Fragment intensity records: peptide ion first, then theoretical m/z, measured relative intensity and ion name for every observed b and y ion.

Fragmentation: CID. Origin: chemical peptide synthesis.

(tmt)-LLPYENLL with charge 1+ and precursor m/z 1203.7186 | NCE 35
[343.25,5] b1
[456.34,50] b2
[553.39,2] b3
[716.45,13] b4
[748.39,31] y6
[845.50,46] b5
[861.47,24] y7
[959.54,56] b6
[1072.62,100] b7

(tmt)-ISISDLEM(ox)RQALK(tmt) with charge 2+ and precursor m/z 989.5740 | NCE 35
[617.36,25] y8++
[745.43,100] b5
[858.51,25] b6
[1233.72,50] y8

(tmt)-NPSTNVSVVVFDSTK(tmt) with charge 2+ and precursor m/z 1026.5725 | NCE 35
[344.21,30] b1
[376.28,16] y1
[441.27,3] b2
[477.32,12] y2
[528.30,6] b3
[564.36,100] y3
[629.35,8] b4
[679.38,18] y4
[743.39,33] b5
[826.45,42] y5
[842.46,37] b6
[854.97,6] y14++
[925.52,41] y6
[929.49,24] b7
[1028.56,6] b8
[1123.66,12] y8
[1127.63,34] b9
[1210.69,44] y9
[1226.69,25] b10
[1309.76,9] y10
[1373.76,8] b11
[1423.80,8] y11
[1488.79,43] b12
[1524.85,5] y12
[1575.82,4] b13
[1611.88,2] y13
[1676.87,2] b14
[1708.93,34] y14

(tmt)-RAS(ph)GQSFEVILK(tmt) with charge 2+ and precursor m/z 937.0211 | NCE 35
[376.28,89] y1
[386.27,13] b1
[457.31,11] b2
[489.36,38] y2
[522.25,9] b7++
[532.83,4] y7++
[586.77,14] b8++
[596.86,13] y8++
[602.44,26] y3
[624.31,23] b3
[625.37,5] y9++
[636.30,15] b9++
[681.33,10] b4
[692.84,14] b10++
[701.51,48] y4
[708.87,15] y10++
[744.39,7] y11++
[749.39,100] b11++
[809.39,72] b5
[830.55,35] y5
[896.42,58] b6
[977.62,20] y6
[1043.49,9] b7
[1064.66,16] y7
[1172.53,13] b8
[1192.71,9] y8
[1249.74,53] y9
[1271.60,30] b9
[1384.68,17] b10
[1416.73,9] y10
[1487.77,5] y11
[1497.77,30] b11

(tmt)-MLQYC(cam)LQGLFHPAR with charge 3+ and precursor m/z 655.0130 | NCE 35
[240.64,2] y4++
[246.16,3] y2
[314.17,6] y5++
[343.21,46] y3
[361.21,5] b1
[370.71,4] y6++
[399.22,9] y7++
[474.29,21] b2
[480.27,39] y4
[519.80,11] y9++
[599.81,8] y10++
[602.35,62] b3
[627.34,74] y5
[681.34,5] y11++
[740.42,15] y6
[745.37,2] y12++
[765.42,38] b4
[797.44,100] y7
[801.91,8] y13++
[810.92,56] b11++
[859.44,7] b12++
[894.96,13] b13++
[925.45,68] b5
[1038.53,30] b6
[1166.59,6] b7
[1198.61,2] y10
[1223.61,9] b8
[1336.70,6] b9
[1483.76,8] b10

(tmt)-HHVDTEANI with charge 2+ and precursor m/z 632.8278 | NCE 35
[246.14,1] y2
[359.70,6] b4++
[367.23,2] b1
[410.22,2] b5++
[474.74,13] b6++
[504.29,4] b2
[510.26,24] b7++
[547.27,2] y5
[567.28,100] b8++
[603.36,7] b3
[718.38,5] b4
[819.43,2] b5
[898.43,1] y8
[948.47,4] b6
[1019.51,5] b7

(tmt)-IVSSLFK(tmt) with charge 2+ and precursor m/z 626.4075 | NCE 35
[343.25,48] b1
[376.28,24] y1
[442.32,34] b2
[523.34,36] y2
[529.35,17] b3
[616.39,12] b4
[636.43,15] y3
[723.46,27] y4
[729.47,21] b5
[810.49,75] y5
[876.54,17] b6
[909.56,100] y6

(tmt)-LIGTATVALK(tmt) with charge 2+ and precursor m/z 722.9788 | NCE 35
[343.25,73] b1
[376.28,52] y1
[456.34,58] b2
[489.36,39] y2
[513.36,20] b3
[560.40,66] y3
[614.41,29] b4
[659.47,29] y4
[685.44,37] b5
[760.51,45] y5
[786.49,31] b6
[831.55,33] y6
[885.56,26] b7
[932.60,23] y7
[956.60,42] b8
[989.62,100] y8
[1069.68,27] b9
[1102.70,77] y9